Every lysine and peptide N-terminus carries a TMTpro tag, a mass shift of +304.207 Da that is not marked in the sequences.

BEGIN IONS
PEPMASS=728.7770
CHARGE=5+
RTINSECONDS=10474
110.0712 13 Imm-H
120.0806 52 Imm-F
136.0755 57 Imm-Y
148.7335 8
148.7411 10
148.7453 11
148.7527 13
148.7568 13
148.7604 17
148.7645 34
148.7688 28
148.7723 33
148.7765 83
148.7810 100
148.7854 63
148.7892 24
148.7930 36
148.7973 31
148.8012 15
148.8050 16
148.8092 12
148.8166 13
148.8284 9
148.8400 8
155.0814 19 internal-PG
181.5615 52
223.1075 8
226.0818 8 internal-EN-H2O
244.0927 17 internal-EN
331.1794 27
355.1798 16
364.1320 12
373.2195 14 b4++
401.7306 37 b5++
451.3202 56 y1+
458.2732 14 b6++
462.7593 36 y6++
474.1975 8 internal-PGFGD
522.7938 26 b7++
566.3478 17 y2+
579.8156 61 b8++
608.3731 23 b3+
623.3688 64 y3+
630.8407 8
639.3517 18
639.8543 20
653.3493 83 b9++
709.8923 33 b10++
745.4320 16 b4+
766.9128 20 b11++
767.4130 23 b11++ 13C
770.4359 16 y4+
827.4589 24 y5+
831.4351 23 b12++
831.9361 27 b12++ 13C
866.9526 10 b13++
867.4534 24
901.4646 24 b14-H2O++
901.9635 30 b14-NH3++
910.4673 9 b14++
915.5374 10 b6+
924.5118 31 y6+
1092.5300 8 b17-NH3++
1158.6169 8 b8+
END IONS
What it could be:
#1 GVFHGIENFINEASYMSILGMTPGFGDK - high, 99%
Mods: only the fixed ones
Chemical formula: C153[13C]14H253N35[15N]4O47S2
Precursor mass error: +2.4 ppm
Explained intensity: 55%
Protein match: Glutamate dehydrogenase 1, mitochondrial (GLUD1, P00367)
Location: 275-302
Species: Homo sapiens
Neutral mass: 3638.849 Da
Order taken from the database: G1-F3, Y15-T22

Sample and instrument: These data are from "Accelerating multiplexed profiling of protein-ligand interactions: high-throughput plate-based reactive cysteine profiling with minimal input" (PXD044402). Derived from Homo sapiens. The sample: strain: HEK293T; material: cell lysate; extract: DBIA-labelled cysteine peptides, streptavidin enrichment. Protease: trypsin. Fragmentation: HCD; instrument: Orbitrap Eclipse.